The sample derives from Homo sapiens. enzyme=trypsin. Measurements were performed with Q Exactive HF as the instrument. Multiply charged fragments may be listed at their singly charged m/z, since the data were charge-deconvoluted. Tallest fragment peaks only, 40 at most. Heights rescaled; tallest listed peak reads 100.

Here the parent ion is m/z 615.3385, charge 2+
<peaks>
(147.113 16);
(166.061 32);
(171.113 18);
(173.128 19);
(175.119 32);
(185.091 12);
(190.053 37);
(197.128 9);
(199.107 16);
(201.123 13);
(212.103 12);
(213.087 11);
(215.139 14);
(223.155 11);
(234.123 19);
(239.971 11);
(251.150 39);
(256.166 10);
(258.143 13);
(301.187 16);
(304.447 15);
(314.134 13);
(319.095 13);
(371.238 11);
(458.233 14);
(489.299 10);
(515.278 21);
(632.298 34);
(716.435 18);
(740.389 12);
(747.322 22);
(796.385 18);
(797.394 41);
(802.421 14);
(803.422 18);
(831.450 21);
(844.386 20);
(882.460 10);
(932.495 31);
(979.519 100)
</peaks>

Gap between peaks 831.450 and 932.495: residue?
gap=101.045; residue=threonine (T); residue mass=101.048

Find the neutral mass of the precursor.
Evaluating 2 × (m/z − 1.00728) gives 1228.662 Da.

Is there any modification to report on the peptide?
No reportable modification.

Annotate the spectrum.
y1 +K: 147.113
y4 +TIQ: 489.299
y7 +DVQ: 831.450
y8 +T: 932.495
y9²⁺ +P: 515.278
b2 +LS: 201.123
y2-NH3: 258.143
a2: 173.128

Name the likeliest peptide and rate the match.
- LSPTDVQTIQK (99%)

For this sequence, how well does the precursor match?
Calculated m/z 615.3404 implies an error of -3.1 ppm.

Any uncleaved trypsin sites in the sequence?
No, none.

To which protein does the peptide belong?
TATA element modulatory factor (TMF1, P82094), residues 101 to 111.